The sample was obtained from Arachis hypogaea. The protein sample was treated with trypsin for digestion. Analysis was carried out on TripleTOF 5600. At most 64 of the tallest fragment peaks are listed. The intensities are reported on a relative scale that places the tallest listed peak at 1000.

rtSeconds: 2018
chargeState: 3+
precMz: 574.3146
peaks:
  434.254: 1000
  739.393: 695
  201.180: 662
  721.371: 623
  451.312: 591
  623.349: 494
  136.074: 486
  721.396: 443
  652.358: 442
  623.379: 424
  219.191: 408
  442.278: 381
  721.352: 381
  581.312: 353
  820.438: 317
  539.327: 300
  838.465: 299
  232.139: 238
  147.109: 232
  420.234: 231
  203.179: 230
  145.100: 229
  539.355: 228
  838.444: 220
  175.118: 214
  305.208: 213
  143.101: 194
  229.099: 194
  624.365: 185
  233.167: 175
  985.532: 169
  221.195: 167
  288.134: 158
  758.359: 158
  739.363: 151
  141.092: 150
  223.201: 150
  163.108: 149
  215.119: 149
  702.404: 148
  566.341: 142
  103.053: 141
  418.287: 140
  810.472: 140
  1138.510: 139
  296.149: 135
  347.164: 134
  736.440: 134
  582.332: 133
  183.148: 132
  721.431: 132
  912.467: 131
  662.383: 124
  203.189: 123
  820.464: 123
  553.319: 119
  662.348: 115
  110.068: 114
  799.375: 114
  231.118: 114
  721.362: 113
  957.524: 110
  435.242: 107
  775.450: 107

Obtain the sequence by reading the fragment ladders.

A precursor at m/z 574.3146 with charge 3+ means a neutral mass of 1719.922 Da.

y series, C-terminal residue first, counted from water plus a proton (19.018):
y1 451.312: +432.294 = K(+304.21)
y2 566.341: +115.029 = D
y3 623.379: +57.038 = G
MH+ - last y ion: 1097.55 = an unassigned stretch

Stepping through the b ions from the N-terminus, beginning from a proton (1.007):
b1 434.254: +433.247 = E with the terminal +304.21
b3 652.358: +218.104 = a gap that fits A + F (order open)
b4 739.393: +87.035 = S
b5 838.465: +99.072 = V
b6 985.532: +147.067 = F

Given the precursor mass, the b ion at 985.532 and the y ion at 623.379 break bonds that are 113.03 apart: L/I

Combined: [iTRAQ8plex]-E(218.104 Da)SVFLGDK[iTRAQ8plex]. These steps give only the mass of each gap. Any L could be I.

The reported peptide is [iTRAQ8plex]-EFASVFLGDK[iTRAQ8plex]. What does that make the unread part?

FA accounts for the 218.104 gap (calc. 218.106).
The whole peptide comes to 1719.966 Da, against 1719.922 measured.

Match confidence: almost certain
Annotation:
m/z 434.254: b1
m/z 451.312: y1
m/z 553.319: a2
m/z 566.341: y2
m/z 623.379: y3
m/z 624.365: a3
m/z 652.358: b3
m/z 721.371: b4-H2O
m/z 736.440: y4
m/z 739.393: b4
m/z 820.438: b5-H2O
m/z 838.465: b5
m/z 985.532: b6